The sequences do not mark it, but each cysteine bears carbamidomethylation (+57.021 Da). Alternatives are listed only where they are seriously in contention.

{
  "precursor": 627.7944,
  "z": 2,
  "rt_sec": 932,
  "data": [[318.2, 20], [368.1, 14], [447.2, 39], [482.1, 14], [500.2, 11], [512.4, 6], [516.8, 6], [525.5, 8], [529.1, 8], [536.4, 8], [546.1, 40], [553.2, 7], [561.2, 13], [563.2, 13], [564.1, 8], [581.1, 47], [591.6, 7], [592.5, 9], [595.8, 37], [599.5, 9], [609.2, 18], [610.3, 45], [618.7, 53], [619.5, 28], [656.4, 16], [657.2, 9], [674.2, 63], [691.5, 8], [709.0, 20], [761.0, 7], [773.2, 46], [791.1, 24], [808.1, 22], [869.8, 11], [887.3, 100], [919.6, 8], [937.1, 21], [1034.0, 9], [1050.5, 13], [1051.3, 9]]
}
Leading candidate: M[+15.9949]GYNVQVENGK - high
Modifications: oxidation on M1
Formula: C52H83N15O19S
Theoretical neutral mass: 1253.5710 Da
Intensity explained: 68%
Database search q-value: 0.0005
Source protein: Putative N6-adenine-specific DNA methylase (C8U37_10954, A0A2T5IKE1)
Neutral mass: 1253.574 Da
Peak annotations: 318.2 is y(3) | 368.1 is b(3) | 447.2 is y(4) | 482.1 is b(4) | 516.8 is y(9)-H2O 2+ | 525.5 is y(9) 2+ | 529.1 is y(5)-NH3 | 546.1 is y(5) | 553.2 is a(5) | 563.2 is b(5)-H2O | 581.1 is b(5) | 618.7 is p-H2O 2+ | 674.2 is y(6) | 709.0 is b(6) | 773.2 is y(7) | 791.1 is b(7)-NH3 | 808.1 is b(7) | 887.3 is y(8) | 937.1 is b(8) | 1050.5 is y(9)

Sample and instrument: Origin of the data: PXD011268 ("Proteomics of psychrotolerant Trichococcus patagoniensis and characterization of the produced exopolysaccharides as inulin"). The sample was sourced from Trichococcus patagoniensis. Sample details: strain: DSM 18806T; material: cells; treatment: growth at 30 °C; extract: French press lysate, in-gel tryptic digest; fraction: gel slice b. The protein sample was treated with trypsin for digestion. The instrument was LTQ Orbitrap, and the fragmentation method was CID. MS2 resolution: low (0.5 m/z tolerance).